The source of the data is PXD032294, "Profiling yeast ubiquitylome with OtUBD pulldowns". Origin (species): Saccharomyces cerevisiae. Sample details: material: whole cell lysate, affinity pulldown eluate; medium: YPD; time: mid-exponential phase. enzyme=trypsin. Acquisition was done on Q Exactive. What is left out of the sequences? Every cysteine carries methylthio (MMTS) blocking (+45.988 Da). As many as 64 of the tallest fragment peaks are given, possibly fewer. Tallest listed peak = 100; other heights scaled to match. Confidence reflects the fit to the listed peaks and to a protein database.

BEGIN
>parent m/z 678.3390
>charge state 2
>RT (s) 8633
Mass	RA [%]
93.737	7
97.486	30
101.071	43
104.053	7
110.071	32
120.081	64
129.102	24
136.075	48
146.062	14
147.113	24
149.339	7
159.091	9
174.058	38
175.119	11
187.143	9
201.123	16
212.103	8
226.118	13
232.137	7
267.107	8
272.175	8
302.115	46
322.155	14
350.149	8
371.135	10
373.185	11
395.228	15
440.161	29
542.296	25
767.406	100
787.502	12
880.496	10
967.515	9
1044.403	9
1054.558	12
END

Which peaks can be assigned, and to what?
{"imm(Q)": 101.071, "imm(M)": 104.053, "imm(F)": 120.081, "y1-H2O": 129.102, "a1": 146.062, "y1": 147.113, "b1": 174.058, "internal-SL": 201.123, "internal-PQ": 226.118, "b2": 302.115, "b3-H2O": 371.135, "internal-PQF": 373.185, "y3": 395.228, "y4": 542.296, "y6": 767.406, "y7": 880.496, "y8": 967.515, "y9": 1054.558}

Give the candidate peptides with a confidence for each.
* [Acetyl]-MQSSLPQFTFK: secure, 99%